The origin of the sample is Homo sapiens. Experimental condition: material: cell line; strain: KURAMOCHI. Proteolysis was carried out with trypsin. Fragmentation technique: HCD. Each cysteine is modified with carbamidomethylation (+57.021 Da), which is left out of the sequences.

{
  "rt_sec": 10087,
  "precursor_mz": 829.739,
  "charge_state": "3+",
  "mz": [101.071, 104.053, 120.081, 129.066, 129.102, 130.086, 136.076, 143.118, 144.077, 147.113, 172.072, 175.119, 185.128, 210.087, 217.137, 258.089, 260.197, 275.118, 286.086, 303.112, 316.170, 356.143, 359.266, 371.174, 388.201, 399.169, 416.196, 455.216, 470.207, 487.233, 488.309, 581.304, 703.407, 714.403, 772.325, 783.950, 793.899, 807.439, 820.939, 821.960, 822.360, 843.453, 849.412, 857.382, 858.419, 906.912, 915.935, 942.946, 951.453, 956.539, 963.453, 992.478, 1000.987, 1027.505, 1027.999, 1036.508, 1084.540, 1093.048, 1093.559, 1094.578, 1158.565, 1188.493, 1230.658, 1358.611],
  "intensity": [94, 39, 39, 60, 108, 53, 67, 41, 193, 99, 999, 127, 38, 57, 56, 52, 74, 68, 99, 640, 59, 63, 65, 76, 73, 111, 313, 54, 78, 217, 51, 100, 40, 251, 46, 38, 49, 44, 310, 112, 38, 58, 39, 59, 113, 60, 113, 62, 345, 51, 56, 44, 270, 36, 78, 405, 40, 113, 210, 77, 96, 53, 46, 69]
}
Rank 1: [Carbamyl]-QMIAVADENQNHHLEPEEVLK (confidence 99%)
Molecular formula: C105H167N31O37S
Organism: Homo sapiens
Interpreted peaks: b1 = 172.072, b2 = 303.112, y18++ = 1036.508, y16++ = 951.453, b3 = 416.196, y17++ = 1000.987, y6 = 714.403, b4 = 487.233, a1 = 144.077, y15++ = 915.935, y14++ = 858.419, y19++ = 1093.048, b3-NH3 = 399.169, y1-H2O = 129.102, y1 = 147.113, b2-NH3 = 286.086, y20++ = 1158.565, immonium Q = 101.071, y18-NH3++ = 1027.999, b4-NH3 = 470.207, y2 = 260.197, a3 = 388.201, a2 = 275.118, y3 = 359.266, int(EPE) = 356.143, y16-NH3++ = 942.946, int(MIA) = 316.170, y7 = 843.453, int(PEEV) = 455.216, y1-NH3 = 130.086, y4 = 488.309, y13++ = 793.899, y10 = 1230.658, y17-NH3++ = 992.478, y19-NH3++ = 1084.540, immonium M = 104.053, y14-H2O++ = 849.412, int(IA) = 185.128, y18-H2O++ = 1027.505